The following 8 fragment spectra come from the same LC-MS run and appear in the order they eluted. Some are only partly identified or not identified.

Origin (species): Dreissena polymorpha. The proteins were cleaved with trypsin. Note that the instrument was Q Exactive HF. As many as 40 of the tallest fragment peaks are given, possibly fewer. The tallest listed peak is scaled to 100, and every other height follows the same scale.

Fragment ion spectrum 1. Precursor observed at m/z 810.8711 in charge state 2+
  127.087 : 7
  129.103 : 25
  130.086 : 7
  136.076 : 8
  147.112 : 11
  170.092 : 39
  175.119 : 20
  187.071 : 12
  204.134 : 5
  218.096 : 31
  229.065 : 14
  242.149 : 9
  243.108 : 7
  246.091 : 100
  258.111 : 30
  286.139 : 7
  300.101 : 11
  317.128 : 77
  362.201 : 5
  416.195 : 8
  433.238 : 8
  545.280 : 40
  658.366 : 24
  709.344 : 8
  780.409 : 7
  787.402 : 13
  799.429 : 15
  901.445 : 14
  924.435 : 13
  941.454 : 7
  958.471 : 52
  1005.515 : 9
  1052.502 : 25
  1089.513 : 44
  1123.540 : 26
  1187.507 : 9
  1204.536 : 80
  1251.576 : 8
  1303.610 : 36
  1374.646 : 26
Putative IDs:
* NMAVDMGNELGAQNR selected as M+1 | 99%
Share of listed intensity explained: 70%
Bond coverage: 10 of 14
Species: Dreissena polymorpha
Neutral mass: 1619.728 Da (M+1 peak)
Order not fixed by the main ion series: N1-M2, G11-N14
Peak annotations:
| m/z | ion |
|---|---|
| 246.091 | b2 |
| 1204.536 | y11 |
| 317.128 | b3 |
| 958.471 | y9 |
| 1089.513 | y10 |
| 545.280 | y5 |
| 1303.610 | y12 |
| 218.096 | a2 |
| 1374.646 | y13 |
| 658.366 | y6 |
| 175.119 | y1 |
| 901.445 | y8 |
| 229.065 | b2-NH3 |
| 787.402 | y7 |
| 300.101 | b3-NH3 |
| 242.149 | LGA internal |
| 1187.507 | y11-NH3 |
| 416.195 | b4 |
| 286.139 | AVD internal |
| 941.454 | y9-NH3 |
| 243.108 | QN internal |

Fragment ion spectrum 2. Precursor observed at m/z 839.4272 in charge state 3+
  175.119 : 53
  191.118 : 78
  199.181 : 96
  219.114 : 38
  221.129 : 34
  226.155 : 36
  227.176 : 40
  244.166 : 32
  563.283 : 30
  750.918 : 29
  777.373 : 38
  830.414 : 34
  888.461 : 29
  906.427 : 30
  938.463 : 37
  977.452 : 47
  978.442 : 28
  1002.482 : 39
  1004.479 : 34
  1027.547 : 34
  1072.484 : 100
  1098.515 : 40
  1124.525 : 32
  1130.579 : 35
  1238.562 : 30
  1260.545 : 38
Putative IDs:
* IIASKDHASIQ[Deamidated]INFAEVDETTGR | 60%
* IIASKDHASIQIN[Deamidated]FAEVDETTGR | 20%
* IIASKDHASIQINFAEVDETTGR selected as M+1 | 10%
The 1 Da shift has two readings: isotope or deamidation.
Species: Dreissena polymorpha
Neutral mass: 2515.260 Da
Peak annotations for the leading candidate:
| m/z | ion |
|---|---|
| 199.181 | a2 |
| 175.119 | y1 |
| 977.452 | y9 |
| 227.176 | b2 |
| 1002.482 | y18++ |
| 777.373 | y7 |
| 1124.525 | y10 |
| 1238.562 | y11 |
| 906.427 | y8 |
| 563.283 | y5 |

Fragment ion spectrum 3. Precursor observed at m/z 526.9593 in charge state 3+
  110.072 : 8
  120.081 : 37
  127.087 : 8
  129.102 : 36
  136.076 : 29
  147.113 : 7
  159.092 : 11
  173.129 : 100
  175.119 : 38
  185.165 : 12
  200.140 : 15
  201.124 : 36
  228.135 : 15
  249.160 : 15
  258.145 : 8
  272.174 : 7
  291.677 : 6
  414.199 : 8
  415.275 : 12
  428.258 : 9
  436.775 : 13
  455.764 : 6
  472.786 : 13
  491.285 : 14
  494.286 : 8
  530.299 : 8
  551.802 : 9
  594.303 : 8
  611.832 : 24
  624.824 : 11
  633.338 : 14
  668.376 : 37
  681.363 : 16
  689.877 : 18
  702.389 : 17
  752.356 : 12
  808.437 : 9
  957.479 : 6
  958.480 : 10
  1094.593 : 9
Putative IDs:
* SLLYDDVAK[Carbamyl]SLRR | 65%
* another sequence or form | 35%
Neutral mass: 1577.856 Da
Peak annotations:
| m/z | ion |
|---|---|
| 173.129 | a2 |
| 175.119 | y1 |
| 201.124 | b2 |
| 136.076 | immonium Y |
| 689.877 | y11++ |
| 681.363 | y11-NH3++ |
| 633.338 | y10++ |
| 436.775 | y7++ |
| 624.824 | b11++ |
| 428.258 | y7-NH3++ |
| 551.802 | y9++ |
| 494.286 | y8++ |

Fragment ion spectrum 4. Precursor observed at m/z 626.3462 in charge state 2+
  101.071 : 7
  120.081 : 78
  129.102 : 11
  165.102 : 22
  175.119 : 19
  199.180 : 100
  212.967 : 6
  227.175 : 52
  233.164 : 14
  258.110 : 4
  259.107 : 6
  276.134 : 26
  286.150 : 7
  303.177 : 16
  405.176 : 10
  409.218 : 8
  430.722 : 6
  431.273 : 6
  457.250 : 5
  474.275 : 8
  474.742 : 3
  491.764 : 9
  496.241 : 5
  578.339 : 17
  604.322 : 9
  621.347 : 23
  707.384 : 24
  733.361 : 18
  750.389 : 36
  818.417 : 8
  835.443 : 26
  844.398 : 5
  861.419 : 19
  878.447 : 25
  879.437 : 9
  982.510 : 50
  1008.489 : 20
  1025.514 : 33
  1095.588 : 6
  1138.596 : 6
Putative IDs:
* ILFQEFK[Carbamyl]QR | 90%
Share of listed intensity explained: 69%
Bond coverage: 8 of 8
Species: Dreissena polymorpha
Neutral mass: 1250.678 Da
Order not fixed by the main ion series: none
Peak annotations:
| m/z | ion |
|---|---|
| 199.180 | a2 |
| 120.081 | immonium F |
| 227.175 | b2 |
| 750.389 | y5 |
| 1025.514 | y7 |
| 276.134 | FQ internal |
| 878.447 | y6 |
| 621.347 | y4 |
| 1008.489 | y7-NH3 |
| 175.119 | y1 |
| 861.419 | y6-NH3 |
| 733.361 | y5-NH3 |
| 303.177 | y2 |
| 405.176 | FQE internal |
| 604.322 | y4-NH3 |
| 474.275 | y3 |
| 101.071 | immonium Q |
| 286.150 | y2-NH3 |
| 1138.596 | y8 |
| 430.722 | y6-H2O++ |
| 457.250 | y3-NH3 |
| 258.110 | QE internal |

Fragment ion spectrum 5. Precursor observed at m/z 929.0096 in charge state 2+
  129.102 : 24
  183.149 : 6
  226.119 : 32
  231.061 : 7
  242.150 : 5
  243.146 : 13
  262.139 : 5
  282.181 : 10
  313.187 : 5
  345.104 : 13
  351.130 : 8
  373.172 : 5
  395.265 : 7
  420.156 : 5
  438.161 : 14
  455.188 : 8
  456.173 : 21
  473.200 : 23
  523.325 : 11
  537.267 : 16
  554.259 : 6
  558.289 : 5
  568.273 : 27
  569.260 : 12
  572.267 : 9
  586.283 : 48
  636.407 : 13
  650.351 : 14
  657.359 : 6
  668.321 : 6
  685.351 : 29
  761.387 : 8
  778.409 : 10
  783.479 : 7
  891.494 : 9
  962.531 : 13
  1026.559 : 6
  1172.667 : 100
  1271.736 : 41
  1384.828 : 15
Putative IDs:
* N[Deamidated]DNKIVPIAIQLFQDK | 85%
* NDN[Deamidated]KIVPIAIQLFQDK | 10%
Same sequence; the site is what is uncertain.
Share of listed intensity explained: 85%
Bond coverage: 11 of 15
Neutral mass: 1856.005 Da
Order not fixed by the main ion series: N1-D2, P7-I8, F13-Q14, D15-K16
Peak annotations for the leading candidate:
| m/z | ion |
|---|---|
| 1172.667 | y10 |
| 586.283 | b5 |
| 1271.736 | y11 |
| 685.351 | b6 |
| 568.273 | b5-H2O |
| 129.102 | y1-H2O |
| 473.200 | b4 |
| 456.173 | b4-NH3 |
| 537.267 | y4 |
| 1384.828 | y12 |
| 650.351 | y5 |
| 243.146 | NK internal |
| 345.104 | b3 |
| 962.531 | y8 |
| 636.407 | PIAIQL internal |
| 569.260 | b5-NH3 |
| 523.325 | PIAIQ internal |
| 778.409 | y6 |
| 282.181 | PIA internal |
| 891.494 | y7 |
| 761.387 | y6-NH3 |
| 455.188 | b4-H2O |
| 231.061 | b2 |
| 395.265 | PIAI internal |
| 657.359 | a6 |
| 668.321 | b6-NH3 |
| 242.150 | IQ internal |
| 313.187 | AIQ internal |
| 373.172 | y3-NH3 |
| 558.289 | a5 |
| 262.139 | y2 |

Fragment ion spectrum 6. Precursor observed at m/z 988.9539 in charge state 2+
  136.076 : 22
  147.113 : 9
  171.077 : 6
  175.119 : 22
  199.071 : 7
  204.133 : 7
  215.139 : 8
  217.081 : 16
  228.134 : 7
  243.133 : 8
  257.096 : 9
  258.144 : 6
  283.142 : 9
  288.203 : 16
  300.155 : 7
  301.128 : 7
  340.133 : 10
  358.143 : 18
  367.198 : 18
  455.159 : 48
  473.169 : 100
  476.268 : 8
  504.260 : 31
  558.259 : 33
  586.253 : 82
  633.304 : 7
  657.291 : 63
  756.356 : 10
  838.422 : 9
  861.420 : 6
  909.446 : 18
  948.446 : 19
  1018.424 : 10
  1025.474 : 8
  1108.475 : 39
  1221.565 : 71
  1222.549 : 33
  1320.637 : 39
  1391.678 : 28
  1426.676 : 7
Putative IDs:
* C[Pyro-carbamidomethyl]LTDLAVLC[Carbamidomethyl]SDLEHYGK | 75%
* another sequence or form | 25%
Neutral mass: 1975.893 Da
Peak annotations:
| m/z | ion |
|---|---|
| 473.169 | b4 |
| 586.253 | b5 |
| 1221.565 | y10 |
| 657.291 | b6 |
| 455.159 | b4-H2O |
| 1108.475 | y9 |
| 1320.637 | y11 |
| 558.259 | a5 |
| 504.260 | y4 |
| 1391.678 | y12 |
| 136.076 | immonium Y |
| 948.446 | y8 |
| 367.198 | y3 |
| 358.143 | b3 |
| 217.081 | TD internal |
| 756.356 | b7 |
| 340.133 | b3-H2O |
| 257.096 | b2 |
| 147.113 | y1 |
| 243.133 | LE internal |
| 215.139 | LT internal |
| 633.304 | y5 |
| 300.155 | DLA internal |
| 199.071 | TD-H2O internal |
| 204.133 | y2 |
| 301.128 | HY internal |
| 861.420 | y7 |

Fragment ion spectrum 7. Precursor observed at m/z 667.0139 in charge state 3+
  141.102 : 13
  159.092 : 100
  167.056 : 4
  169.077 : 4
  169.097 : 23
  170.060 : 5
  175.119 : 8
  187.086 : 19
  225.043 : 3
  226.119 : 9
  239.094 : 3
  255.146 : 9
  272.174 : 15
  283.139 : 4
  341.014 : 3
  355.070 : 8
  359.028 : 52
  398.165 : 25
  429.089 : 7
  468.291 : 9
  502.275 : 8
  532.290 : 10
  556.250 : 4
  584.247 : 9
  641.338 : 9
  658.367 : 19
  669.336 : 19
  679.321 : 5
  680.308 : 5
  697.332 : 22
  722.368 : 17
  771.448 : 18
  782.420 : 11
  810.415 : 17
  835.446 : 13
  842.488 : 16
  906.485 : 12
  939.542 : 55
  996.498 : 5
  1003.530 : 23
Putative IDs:
* IPQGDWIWPAIW[Trp->Kynurenin]M[Oxidation]LPR | 90%
Share of listed intensity explained: 80%
Bond coverage: 9 of 15
Species: Dreissena polymorpha
Neutral mass: 1998.020 Da
Order not fixed by the main ion series: I1-W6, M13-L14
Peak annotations:
| m/z | ion |
|---|---|
| 159.092 | immonium W |
| 939.542 | y8-CH4SO |
| 398.165 | PQGD internal |
| 169.097 | PA internal |
| 1003.530 | y8 |
| 697.332 | b6 |
| 669.336 | a6 |
| 658.367 | y5-CH4SO |
| 771.448 | y6-CH4SO |
| 810.415 | b7 |
| 722.368 | y5 |
| 842.488 | y7-CH4SO |
| 272.174 | y2 |
| 141.102 | PA-CO internal |
| 835.446 | y6 |
| 906.485 | y7 |
| 782.420 | a7 |
| 532.290 | y4 |
| 584.247 | PQGDW internal |
| 255.146 | y2-NH3 |
| 468.291 | y4-CH4SO |
| 226.119 | PQ internal |
| 502.275 | y8++ |
| 175.119 | y1 |
| 679.321 | b6-H2O |
| 680.308 | b6-NH3 |
| 996.498 | b8 |
| 283.139 | PQG internal |

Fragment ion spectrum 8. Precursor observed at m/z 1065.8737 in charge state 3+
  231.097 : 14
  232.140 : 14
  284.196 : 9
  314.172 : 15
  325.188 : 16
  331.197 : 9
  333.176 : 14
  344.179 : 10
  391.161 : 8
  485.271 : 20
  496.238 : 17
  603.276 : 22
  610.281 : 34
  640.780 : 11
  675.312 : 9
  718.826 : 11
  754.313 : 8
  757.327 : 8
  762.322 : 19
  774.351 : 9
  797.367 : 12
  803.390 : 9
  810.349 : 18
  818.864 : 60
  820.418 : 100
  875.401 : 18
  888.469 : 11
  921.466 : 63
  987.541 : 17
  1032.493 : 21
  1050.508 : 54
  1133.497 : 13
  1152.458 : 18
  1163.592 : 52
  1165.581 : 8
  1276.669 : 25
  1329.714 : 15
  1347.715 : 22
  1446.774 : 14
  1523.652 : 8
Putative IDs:
* AELK[Carbamyl]C[Carbamidomethyl]ETSGNFENLLVALLETPINYDAK | 85%
* another sequence or form | 15%
Share of listed intensity explained: 86%
Bond coverage: 18 of 27
Neutral mass: 3194.599 Da
Order not fixed by the main ion series: A1-L3, C5-E6, S8-N10, E12-N13, P22-I23, D26-K28
Peak annotations:
| m/z | ion |
|---|---|
| 820.418 | y7 |
| 921.466 | y8 |
| 818.864 | b14++ |
| 1050.508 | y9 |
| 1163.592 | y10 |
| 610.281 | y5 |
| 1276.669 | y11 |
| 1347.715 | y12 |
| 603.276 | PINYD internal |
| 1032.493 | y9-H2O |
| 485.271 | b4 |
| 762.322 | b13++ |
| 810.349 | b14-NH3++ |
| 875.401 | b7 |
| 496.238 | y4 |
| 325.188 | PIN internal |
| 1329.714 | y12-H2O |
| 314.172 | b3 |
| 231.097 | ET internal |
| 1446.774 | y13 |
| 333.176 | y3 |
| 1133.497 | b10 |
| 640.780 | b11++ |
| 344.179 | LET internal |
| 284.196 | LVA internal |
| 774.351 | b6 |
| 803.390 | y7-NH3 |
| 757.327 | b6-NH3 |
| 391.161 | NFE internal |
| 1523.652 | b13 |